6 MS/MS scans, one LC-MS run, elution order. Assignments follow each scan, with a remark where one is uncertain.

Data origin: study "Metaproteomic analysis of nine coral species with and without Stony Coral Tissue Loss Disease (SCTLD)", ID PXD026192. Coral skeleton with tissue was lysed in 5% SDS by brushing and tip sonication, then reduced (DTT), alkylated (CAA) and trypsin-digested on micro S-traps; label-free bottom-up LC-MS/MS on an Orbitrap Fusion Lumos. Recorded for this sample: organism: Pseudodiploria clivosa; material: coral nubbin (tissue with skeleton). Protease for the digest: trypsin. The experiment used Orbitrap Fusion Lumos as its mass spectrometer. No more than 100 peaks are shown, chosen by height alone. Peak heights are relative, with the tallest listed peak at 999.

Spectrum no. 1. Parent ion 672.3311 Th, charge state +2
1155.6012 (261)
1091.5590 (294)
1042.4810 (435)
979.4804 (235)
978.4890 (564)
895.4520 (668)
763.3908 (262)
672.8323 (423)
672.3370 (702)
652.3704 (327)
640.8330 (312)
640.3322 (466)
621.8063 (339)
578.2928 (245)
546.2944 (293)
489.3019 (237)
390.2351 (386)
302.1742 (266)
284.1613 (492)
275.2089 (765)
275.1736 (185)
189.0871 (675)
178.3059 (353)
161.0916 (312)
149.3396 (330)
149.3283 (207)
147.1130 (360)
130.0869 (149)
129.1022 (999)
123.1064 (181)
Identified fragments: 129.10 is y1-H2O, 130.09 is y1-NH3, 147.11 is y1, 161.09 is a2, 189.09 is b2, 275.21 is y2, 284.16 is b3-H2O, 302.17 is b3, 390.24 is y3, 489.30 is y4, 546.29 is y9-CH4SO 2+, 578.29 is y9 2+, 621.81 is y10 2+, 640.33 is p-CH4SO 2+, 640.83 is p-CH4SO 2+ 13C, 652.37 is y5, 763.39 is y6-NH3, 895.45 is y7, 978.49 is y8-CH4SO, 1042.48 is y8
Best hit: TSLM[Oxidation]N[Deamidated]QYVN[Deamidated]KK (probable); or TSLM[Oxidation]NQ[Deamidated]YVN[Deamidated]KK (outside chance)
Formula: C57H94N14O21S | Cleavages seen: 9 of 10

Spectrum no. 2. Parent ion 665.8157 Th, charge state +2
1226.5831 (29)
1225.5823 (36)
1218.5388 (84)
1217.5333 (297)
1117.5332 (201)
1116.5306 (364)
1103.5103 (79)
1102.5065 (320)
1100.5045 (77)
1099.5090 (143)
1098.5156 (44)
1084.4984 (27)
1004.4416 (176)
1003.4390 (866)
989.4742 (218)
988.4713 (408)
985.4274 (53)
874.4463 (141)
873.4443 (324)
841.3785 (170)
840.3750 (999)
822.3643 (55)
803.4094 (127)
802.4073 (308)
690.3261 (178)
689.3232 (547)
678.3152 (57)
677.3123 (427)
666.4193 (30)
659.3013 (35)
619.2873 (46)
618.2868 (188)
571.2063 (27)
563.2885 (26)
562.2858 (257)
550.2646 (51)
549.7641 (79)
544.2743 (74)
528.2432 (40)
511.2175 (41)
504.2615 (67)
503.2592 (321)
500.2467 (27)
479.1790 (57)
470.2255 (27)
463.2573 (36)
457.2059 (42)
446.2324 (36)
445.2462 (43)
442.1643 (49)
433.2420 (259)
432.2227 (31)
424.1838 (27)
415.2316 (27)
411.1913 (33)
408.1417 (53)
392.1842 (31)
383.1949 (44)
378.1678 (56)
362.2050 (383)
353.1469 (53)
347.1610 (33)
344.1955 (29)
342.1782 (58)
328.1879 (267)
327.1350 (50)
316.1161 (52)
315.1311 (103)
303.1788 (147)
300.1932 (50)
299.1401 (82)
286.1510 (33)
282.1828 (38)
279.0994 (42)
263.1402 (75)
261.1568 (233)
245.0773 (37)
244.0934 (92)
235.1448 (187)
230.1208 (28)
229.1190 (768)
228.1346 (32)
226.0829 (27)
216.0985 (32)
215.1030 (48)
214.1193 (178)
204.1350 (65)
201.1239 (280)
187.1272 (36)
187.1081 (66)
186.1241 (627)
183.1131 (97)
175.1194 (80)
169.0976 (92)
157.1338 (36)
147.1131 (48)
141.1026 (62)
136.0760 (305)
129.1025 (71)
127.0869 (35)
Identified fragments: 129.10 is y1-H2O, 136.08 is immonium Y, 147.11 is y1, 186.12 is y2-H2O, 187.11 is y2-NH3, 187.13 is y2-H2O 13C, 201.12 is a2, 204.14 is y2, 215.10 is int N[Deamidated]V, 216.10 is int TGG, 229.12 is b2, 230.12 is b2 13C, 235.14 is int VY-CO, 245.08 is int N[Deamidated]E, 261.16 is y3, 263.14 is int VY, 279.10 is int YN[Deamidated], 299.14 is int YY-CO, 300.19 is a3, 316.12 is int N[Deamidated]EA, 327.14 is int YY, 328.19 is b3, 344.20 is y4-H2O, 362.21 is y4, 378.17 is int N[Deamidated]VY, 408.14 is int YN[Deamidated]E, 415.23 is y5-H2O, 433.24 is y5, 442.16 is int YYN[Deamidated], 479.18 is int YN[Deamidated]EA, 544.27 is y6-H2O, 562.29 is y6, 563.29 is y6 13C, 571.21 is int YYN[Deamidated]E, 659.30 is y7-H2O, 677.31 is y7, 678.32 is y7 13C, 822.36 is y8-H2O, 840.38 is y8, 841.38 is y8 13C, 985.43 is y9-H2O, 1003.44 is y9, 1004.44 is y9 13C, 1084.50 is y10-H2O, 1102.51 is y10, 1103.51 is y10 13C, 1217.53 is y11, 1218.54 is y11 13C
Best hit: IN[Deamidated]VYYN[Deamidated]EATGGK (secure)
Formula: C59H87N13O22 | Cleavages seen: 11 of 11

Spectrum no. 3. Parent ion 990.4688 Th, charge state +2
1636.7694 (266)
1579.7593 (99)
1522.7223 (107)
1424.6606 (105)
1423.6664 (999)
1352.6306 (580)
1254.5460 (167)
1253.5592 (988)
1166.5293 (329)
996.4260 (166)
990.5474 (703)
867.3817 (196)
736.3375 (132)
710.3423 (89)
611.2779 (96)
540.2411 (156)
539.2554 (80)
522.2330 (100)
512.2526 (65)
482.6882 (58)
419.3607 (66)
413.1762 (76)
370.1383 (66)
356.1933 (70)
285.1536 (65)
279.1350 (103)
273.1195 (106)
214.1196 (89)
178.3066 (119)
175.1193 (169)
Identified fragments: 175.12 is y1, 214.12 is int GGV, 273.12 is b3, 285.15 is int AGGV, 539.26 is b7-H2O, 540.24 is b7-NH3, 611.28 is b8-NH3, 710.34 is b9-NH3, 867.38 is y7, 996.43 is y8, 1166.53 is y10, 1253.56 is y11, 1352.63 is y12, 1423.67 is y13, 1424.66 is y13 13C, 1522.72 is y14, 1579.76 is y15, 1636.77 is y16
Best hit: ASNAGGVAVSGLEM[Oxidation]TQ[Deamidated]N[Deamidated]SLR (probable)
Formula: C79H134N24O33S | Cleavages seen: 11 of 19

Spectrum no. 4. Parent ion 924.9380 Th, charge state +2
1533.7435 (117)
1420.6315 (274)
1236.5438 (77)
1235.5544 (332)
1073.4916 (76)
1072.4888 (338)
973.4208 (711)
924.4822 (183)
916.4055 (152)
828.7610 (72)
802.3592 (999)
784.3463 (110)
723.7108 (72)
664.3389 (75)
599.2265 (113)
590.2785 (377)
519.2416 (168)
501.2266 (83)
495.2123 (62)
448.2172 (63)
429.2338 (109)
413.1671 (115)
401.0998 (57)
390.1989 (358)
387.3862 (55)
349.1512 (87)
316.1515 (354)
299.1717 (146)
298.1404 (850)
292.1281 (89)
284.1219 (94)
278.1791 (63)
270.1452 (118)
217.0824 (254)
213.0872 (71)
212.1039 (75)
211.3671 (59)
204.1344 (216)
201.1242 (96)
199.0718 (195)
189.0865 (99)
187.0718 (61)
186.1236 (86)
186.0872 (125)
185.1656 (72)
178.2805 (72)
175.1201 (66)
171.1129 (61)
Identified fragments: no assignments
Best hit: no reliable match

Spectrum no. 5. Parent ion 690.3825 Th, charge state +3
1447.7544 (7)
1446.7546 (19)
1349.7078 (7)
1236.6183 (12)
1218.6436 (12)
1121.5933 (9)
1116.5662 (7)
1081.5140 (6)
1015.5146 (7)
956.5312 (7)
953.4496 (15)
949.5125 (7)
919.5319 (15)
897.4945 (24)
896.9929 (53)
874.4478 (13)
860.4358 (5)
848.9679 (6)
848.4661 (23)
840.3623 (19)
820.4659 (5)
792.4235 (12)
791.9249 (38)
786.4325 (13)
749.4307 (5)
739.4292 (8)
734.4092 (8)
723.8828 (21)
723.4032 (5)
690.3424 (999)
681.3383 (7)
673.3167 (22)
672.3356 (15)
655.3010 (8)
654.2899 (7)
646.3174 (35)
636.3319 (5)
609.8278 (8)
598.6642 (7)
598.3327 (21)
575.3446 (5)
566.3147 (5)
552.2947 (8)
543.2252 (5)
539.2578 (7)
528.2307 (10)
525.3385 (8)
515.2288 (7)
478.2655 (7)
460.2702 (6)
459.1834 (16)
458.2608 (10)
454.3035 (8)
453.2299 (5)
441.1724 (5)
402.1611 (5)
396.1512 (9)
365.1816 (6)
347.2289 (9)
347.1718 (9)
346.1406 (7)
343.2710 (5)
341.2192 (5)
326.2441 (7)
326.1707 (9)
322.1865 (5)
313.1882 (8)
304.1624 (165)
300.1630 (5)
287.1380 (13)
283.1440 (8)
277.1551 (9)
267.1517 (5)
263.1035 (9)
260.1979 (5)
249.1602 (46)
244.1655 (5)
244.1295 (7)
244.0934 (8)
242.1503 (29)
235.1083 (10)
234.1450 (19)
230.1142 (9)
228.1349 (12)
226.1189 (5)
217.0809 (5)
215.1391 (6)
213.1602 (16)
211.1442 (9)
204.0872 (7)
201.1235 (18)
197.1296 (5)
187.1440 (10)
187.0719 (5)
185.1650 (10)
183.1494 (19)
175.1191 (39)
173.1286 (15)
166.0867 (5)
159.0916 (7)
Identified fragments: 234.15 is y2, 249.16 is a2, 277.16 is b2, 347.23 is y3, 575.34 is y5, 598.33 is y16 3+, 598.66 is y16 3+ 13C, 734.41 is y13 2+, 791.92 is y14 2+, 792.42 is y14 2+ 13C, 848.47 is y15 2+, 848.97 is y15 2+ 13C, 874.45 is y8, 896.99 is y16 2+, 897.49 is y16 2+ 13C
Best hit: YLPLN[Deamidated]LQRPVPSDIDISK (probable)
Formula: C94H153N23O29 | Cleavages seen: 8 of 17

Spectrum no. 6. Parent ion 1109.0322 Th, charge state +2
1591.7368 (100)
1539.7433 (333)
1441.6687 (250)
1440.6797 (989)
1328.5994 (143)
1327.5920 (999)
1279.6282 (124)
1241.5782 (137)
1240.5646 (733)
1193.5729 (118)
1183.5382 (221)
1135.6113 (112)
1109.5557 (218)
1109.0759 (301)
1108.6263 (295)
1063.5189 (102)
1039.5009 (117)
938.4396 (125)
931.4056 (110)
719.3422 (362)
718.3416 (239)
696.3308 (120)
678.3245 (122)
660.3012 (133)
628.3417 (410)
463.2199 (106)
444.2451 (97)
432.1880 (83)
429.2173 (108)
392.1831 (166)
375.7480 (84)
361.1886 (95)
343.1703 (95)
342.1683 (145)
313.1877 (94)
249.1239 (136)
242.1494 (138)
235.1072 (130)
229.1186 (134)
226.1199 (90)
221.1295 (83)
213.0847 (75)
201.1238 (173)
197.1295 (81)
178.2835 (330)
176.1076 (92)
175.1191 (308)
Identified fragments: no assignments
Best hit: unassigned